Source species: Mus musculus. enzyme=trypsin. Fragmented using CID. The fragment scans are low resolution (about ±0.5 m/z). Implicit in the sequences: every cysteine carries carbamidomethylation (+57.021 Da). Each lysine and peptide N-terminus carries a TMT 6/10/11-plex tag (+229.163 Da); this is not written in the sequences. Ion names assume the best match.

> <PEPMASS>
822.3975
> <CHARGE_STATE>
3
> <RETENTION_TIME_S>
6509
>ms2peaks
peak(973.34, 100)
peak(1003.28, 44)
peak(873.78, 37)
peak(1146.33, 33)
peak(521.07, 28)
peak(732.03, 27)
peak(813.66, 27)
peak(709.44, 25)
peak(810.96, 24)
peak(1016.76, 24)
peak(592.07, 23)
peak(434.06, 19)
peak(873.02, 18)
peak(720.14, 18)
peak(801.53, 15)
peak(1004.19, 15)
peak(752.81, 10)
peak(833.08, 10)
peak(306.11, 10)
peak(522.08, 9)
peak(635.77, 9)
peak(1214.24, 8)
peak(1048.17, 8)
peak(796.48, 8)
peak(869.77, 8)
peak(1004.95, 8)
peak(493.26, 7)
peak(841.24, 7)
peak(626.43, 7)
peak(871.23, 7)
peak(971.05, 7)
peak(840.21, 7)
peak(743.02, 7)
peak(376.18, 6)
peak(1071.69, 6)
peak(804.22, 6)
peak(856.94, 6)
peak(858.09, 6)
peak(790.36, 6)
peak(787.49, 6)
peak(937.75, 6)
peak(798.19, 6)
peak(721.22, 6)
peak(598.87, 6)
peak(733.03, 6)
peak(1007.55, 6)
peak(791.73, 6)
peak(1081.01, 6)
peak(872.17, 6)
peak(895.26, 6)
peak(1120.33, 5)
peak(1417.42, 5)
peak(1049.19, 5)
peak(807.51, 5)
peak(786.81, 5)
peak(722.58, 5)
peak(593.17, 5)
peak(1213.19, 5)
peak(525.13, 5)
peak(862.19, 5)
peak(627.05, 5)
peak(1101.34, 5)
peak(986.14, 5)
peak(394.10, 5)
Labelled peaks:
306.11,y2 +MR
434.06,y3 +Q
521.07,y4 +S
592.07,y5 +A
720.14,y6 +Q
833.08,y7 +L
732.03,y13++
813.66,y14++ +Y
840.21,b5
1003.28,b6 +Y
635.77,b9++ +PLG
1417.42,b10 +F
709.44,b10++
752.81,b11++ +S
873.78,b13++ +QL
973.34,b15++ +QA
1016.76,b16++ +S
1146.33,b18++ +QM
522.08,y4 isotope
593.17,y5 isotope
1004.19,b6 isotope
Sequence: DCFSTYPLGFSQLQASQMR (confidence 0.99)
Molecular formula: C105[13C]4H166N27[15N]O33S2
Explained intensity: 62%
Cleavages seen: 12 of 18
Organism: Mus musculus
Precursor neutral mass: 2464.171 Da
Order not fixed by the main ion series: D1-T5, P7-G9